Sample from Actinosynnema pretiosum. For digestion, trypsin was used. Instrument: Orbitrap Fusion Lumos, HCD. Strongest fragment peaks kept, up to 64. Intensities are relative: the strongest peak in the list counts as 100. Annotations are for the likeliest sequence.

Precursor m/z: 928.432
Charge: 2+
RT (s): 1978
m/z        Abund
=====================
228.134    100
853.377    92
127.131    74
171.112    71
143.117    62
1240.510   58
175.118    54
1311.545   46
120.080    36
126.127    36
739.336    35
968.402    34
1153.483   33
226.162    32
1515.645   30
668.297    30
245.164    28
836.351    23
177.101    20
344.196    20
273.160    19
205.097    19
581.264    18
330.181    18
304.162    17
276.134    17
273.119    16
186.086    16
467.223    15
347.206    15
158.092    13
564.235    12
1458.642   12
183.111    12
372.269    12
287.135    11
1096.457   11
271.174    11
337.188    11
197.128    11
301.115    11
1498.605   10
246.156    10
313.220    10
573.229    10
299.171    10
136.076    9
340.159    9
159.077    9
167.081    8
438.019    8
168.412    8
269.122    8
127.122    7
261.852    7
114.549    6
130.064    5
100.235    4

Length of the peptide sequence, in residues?
18 residues.

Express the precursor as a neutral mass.
Subtract 1.00728 from the m/z and multiply the result by 2: 1854.849 Da.

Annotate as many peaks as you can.
  175.118 y1 +R
  304.162 y2 +E
  467.223 y3 +Y
  581.264 y4 +N
  668.297 y5 +S
  739.336 y6 +A
  853.377 y7 +N
  968.402 y8 +D
  1096.457 y9 +Q
  1153.483 y10 +G
  1240.510 y11 +S
  1311.545 y12 +A
  1515.645 y14 +GF
  171.112 b2 +AV
  228.134 b3 +G
  158.092 y1-17
  287.135 y2-17
  564.235 y4-17
  836.351 y7-17
  1498.605 y14-17
  143.117 a2
  159.077 internal-AS
  177.101 internal-GF-28
  186.086 internal-GQ
  205.097 internal-GF
  273.119 internal-SGQ
  276.134 internal-GFA
  301.115 internal-GQD
  120.080 imm. F
  136.076 imm. Y

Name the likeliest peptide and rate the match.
{"AVGLGFASGQDNASNYER": 0.99}